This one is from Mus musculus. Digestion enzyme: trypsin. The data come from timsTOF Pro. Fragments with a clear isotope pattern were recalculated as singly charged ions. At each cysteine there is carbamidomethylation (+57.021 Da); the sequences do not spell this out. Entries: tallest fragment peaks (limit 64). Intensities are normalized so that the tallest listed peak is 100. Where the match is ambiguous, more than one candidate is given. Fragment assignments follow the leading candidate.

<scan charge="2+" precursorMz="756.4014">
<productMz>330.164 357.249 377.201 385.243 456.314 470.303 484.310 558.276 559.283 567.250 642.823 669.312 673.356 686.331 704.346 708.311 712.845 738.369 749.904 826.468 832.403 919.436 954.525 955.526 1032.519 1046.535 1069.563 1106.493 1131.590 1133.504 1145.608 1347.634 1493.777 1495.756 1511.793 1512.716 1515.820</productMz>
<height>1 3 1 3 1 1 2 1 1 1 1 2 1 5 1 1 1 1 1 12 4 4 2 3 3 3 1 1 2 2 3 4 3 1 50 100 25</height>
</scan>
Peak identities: 357.249 is y3 +PLK, 456.314 is y4 +V, 826.468 is y8, 954.525 is y9 +Q, 1069.563 is y10 +D, 330.164 is b2 +K[+86.0368]D, 558.276 is b4 +LD, 686.331 is b5 +Q, 669.312 is b5-NH3, 1511.793 is precursor
Proposed sequence: K[+86.0368]DLDQPADSVPLK - 40% or none of these - 60%
Precursor neutral mass: 1510.788 Da